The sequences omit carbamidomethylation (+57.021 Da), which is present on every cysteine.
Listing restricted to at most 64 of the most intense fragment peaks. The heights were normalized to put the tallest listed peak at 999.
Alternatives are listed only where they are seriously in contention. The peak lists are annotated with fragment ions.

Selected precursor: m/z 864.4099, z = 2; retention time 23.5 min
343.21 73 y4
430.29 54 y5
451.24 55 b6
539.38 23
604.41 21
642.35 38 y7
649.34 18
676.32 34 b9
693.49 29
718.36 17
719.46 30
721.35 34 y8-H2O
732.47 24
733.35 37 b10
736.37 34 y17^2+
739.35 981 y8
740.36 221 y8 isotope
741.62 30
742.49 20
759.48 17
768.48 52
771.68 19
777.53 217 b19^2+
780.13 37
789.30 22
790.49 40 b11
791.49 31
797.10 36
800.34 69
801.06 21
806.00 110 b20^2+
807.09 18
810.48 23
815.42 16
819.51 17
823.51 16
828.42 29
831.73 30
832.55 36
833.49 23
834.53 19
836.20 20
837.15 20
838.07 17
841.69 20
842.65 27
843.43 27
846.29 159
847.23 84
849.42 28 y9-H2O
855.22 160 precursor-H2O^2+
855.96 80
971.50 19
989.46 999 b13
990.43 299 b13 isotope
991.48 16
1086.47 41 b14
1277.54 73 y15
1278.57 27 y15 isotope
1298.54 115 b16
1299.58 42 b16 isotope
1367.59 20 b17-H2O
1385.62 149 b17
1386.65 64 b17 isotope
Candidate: GAGAGHPGAGGAQPPDSPAGV
Probability: 99%
Chemical formula: C72H110N24O26 | Monoisotopic mass: 1726.8023 Da | Bond coverage: 11 of 20 | Neutral mass: 1726.805 Da

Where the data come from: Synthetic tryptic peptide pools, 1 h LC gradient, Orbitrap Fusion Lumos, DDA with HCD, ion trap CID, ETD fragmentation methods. Experimental condition: run type: standard; material: synthetic tryptic peptide pool. The data were collected using CID fragmentation. Low-resolution MS/MS; allow 0.5 m/z on fragment masses. No biological sample was used; the peptides were synthesised.